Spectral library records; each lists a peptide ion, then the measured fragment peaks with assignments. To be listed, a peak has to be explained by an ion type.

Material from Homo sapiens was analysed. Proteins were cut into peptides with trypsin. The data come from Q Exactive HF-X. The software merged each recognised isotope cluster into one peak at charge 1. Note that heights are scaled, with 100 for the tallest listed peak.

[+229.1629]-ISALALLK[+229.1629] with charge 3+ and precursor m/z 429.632
157.134	9	int(AL-CO)
185.129	3	int(AL)
230.171	27	tag ion
245.184	2	y2^2
315.260	7	a1
343.255	15	b1
359.250	2	y1-NH3
376.277	100	y1
402.293	2	a2
412.277	3	b2-H2O
473.330	19	a3
483.314	6	b3-H2O
489.361	77	y2
501.325	75	b3
586.414	10	a4
602.446	16	y3
614.409	77	b4
657.451	5	a5
673.483	6	y4
685.447	54	b5
798.530	5	b6
Confidence: 99%